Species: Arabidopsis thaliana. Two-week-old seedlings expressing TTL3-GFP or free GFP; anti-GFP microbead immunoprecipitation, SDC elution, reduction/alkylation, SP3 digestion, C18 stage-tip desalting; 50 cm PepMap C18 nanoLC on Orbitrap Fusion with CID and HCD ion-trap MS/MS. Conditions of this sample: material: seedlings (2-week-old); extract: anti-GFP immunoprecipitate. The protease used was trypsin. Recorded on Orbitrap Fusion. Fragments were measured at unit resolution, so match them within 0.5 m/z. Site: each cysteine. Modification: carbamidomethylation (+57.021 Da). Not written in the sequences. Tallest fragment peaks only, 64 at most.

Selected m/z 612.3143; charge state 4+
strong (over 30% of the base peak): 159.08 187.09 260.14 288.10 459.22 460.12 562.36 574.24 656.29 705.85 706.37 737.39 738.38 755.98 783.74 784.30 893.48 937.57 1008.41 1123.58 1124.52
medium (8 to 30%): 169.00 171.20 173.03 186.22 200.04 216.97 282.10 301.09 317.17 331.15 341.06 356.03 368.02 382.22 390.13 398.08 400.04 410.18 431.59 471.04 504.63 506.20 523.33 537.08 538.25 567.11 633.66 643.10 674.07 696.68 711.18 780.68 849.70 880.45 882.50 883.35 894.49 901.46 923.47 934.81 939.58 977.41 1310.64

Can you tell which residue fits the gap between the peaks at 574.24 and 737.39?
The gap comes to 163.15. The residue that fits is tyrosine (Y), residue mass 163.06.

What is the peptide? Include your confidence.
1. KLPAIGGNEGVTWDDGVYDGVRK [99%]

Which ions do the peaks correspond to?
y(4) (459.22) | y(5) (574.24) | y(6) (737.39) | y(8) (893.48) | y(9) (1008.41) | y(10) (1123.58) | y(12)++ (705.85) | y(12)+++ (471.04) | y(14)++ (783.74) | b(4) (410.18) | b(5) (523.33) | b(9) (880.45) | b(10) (937.57) | y(10)++ or b(6)-H2O (562.36) | imm(W) (159.08) | y(6) isotope (738.38) | y(8) isotope (894.49) | y(10) isotope (1124.52)

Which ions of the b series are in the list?
b4, b5, b9 and b10.

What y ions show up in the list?
y4, y5, y6, y8, y9, y10, y12 and y14.

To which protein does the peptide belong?
Jacalin-related lectin 22 (JAL22, O80950), residues 313 to 335 (not unique: other genes encoding it, 3).